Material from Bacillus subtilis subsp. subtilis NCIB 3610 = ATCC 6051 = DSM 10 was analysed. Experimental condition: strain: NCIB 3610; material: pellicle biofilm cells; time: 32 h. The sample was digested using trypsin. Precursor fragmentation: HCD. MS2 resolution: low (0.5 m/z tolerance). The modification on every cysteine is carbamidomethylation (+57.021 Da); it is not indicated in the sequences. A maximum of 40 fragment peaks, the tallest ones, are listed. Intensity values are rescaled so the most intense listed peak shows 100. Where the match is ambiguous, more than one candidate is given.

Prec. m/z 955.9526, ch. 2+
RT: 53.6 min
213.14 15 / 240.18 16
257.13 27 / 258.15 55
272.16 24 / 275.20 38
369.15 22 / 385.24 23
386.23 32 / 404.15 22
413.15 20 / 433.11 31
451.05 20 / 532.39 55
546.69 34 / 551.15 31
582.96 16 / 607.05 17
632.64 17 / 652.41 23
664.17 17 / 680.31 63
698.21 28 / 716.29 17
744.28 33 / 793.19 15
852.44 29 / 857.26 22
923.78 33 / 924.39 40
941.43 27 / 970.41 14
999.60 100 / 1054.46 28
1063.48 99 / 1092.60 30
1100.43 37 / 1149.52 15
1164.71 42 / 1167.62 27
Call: DSM(ox)TVGHIINEFFEQK (prob. 0.99)
Mods: oxidation on M3
Error: +1.4 ppm
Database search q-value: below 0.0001
Protein's organism: Bacillus subtilis
Order not fixed by the main ion series: D1-T4, V5-H7, N10-E11, Q15-K16
Fragment annotation:
213.14 15 "?" / 240.18 16 "?"
257.13 27 "y(2)-H2O" / 258.15 55 "y(2)-NH3"
272.16 24 "?" / 275.20 38 "y(2)"
369.15 22 "?" / 385.24 23 "?"
386.23 32 "y(3)-H2O" / 404.15 22 "y(3)"
413.15 20 "?" / 433.11 31 "b(4)-H2O"
451.05 20 "b(4)" / 532.39 55 "?"
546.69 34 "?" / 551.15 31 "y(4)"
582.96 16 "?" / 607.05 17 "?"
632.64 17 "?" / 652.41 23 "?"
664.17 17 "?" / 680.31 63 "y(5)-H2O"
698.21 28 "y(5)" / 716.29 17 "a(7)"
744.28 33 "b(7)" / 793.19 15 "?"
852.44 29 "?" / 857.26 22 "b(8)"
923.78 33 "?" / 924.39 40 "y(7)-NH3"
941.43 27 "y(7)" / 970.41 14 "b(9)"
999.60 100 "?" / 1054.46 28 "y(8)"
1063.48 99 "?" / 1092.60 30 "?"
1100.43 37 "?" / 1149.52 15 "y(9)-H2O"
1164.71 42 "?" / 1167.62 27 "y(9)"